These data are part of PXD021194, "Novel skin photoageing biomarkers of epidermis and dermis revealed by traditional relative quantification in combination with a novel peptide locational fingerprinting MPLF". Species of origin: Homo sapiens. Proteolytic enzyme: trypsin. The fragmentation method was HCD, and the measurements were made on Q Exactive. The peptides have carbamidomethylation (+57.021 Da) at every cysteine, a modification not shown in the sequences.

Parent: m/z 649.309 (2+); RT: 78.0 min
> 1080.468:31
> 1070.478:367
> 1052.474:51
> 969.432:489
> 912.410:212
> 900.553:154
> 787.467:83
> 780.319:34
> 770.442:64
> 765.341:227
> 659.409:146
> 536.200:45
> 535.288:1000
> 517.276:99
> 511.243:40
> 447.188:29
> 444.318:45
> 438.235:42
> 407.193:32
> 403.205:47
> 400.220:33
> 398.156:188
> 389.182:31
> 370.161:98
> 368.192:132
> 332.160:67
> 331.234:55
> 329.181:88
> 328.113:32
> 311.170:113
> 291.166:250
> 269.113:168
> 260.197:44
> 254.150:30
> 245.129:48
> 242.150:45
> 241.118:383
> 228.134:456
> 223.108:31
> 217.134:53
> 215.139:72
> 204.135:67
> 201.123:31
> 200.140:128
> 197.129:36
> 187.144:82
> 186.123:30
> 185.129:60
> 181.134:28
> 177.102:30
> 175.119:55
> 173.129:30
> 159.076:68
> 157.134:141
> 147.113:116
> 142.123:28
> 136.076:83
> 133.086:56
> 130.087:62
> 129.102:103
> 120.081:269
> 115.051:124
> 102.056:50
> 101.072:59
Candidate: [Carbamyl]-AITGFDDPFSGK (moderate)
Neutral mass: 1296.603 Da
What each peak is: b1+ = 115.051, imm(F) = 120.081, y1-H2O+ = 129.102, y1-NH3+ = 130.087, y1+ = 147.113, int. TG = 159.076, y2-H2O+ = 186.123, int. IT-CO = 187.144, int. IT-H2O = 197.129, a2+ = 200.140, y2+ = 204.135, int. IT = 215.139, int. PF-CO = 217.134, b2+ = 228.134, int. PF = 245.129, y3+ = 291.166, b3-H2O+ = 311.170, int. DDP = 328.113, b3+ = 329.181, int. PFS = 332.160, b4-H2O+ = 368.192, int. PFSG = 389.182, y4+ = 438.235, int. DPFS = 447.188, y5-H2O+ = 517.276, y5+ = 535.288, y7+ = 765.341, y8+ = 912.410, y9+ = 969.432, y10-H2O+ = 1052.474, y10+ = 1070.478